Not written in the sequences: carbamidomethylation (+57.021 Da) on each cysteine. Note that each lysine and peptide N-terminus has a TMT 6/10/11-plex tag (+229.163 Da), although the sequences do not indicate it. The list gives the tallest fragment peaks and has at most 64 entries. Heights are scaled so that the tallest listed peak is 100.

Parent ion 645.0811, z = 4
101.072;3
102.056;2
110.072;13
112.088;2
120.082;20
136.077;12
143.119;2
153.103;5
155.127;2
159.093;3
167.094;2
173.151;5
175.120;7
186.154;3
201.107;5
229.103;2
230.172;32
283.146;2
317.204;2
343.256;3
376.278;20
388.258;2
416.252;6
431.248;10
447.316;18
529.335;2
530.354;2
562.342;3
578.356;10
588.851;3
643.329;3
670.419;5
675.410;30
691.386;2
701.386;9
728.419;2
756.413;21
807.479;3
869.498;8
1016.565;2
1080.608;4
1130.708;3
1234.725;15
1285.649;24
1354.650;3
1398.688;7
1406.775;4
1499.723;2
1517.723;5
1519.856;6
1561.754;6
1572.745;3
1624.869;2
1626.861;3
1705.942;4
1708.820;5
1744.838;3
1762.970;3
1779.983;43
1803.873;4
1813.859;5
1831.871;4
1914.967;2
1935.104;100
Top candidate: SNPDIIFYGGAETQSAPMAK with a sodium ion in place of a proton (+21.982 Da) (unlocalised)
P(correct): 90%
Close rivals: none close
Protein: ABC-type transporter, periplasmic component: HAAT family (H16_A3630, Q0K5N4); Protein positions: 223-242; Organism: Cupriavidus necator
Fragment annotation:
376.278: y1 +K
447.316: y2 +A
578.356: y3 +M
675.410: y4 +P
1398.688: y12
1561.754: y13 +Y
1708.820: y14 +F
317.204: b1 +S
431.248: b2 +N
643.329: b4 +PD
756.413: b5 +I
869.498: b6 +I
1016.565: b7 +F
1744.838: b14
1831.871: b15 +S
1813.859: b15-H2O
728.419: a5
1803.873: a15
101.072: imm(Q)
120.082: imm(F)
136.077: imm(Y)
230.172: tag ion

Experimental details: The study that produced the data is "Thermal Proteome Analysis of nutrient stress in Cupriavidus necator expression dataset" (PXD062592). Species: Cupriavidus necator H16. The sample: strain: H16; material: cells. The protease used was trypsin. Recorded on Q Exactive. Fragment m/z values are singly charged equivalents where a charge could be assigned, and as recorded otherwise.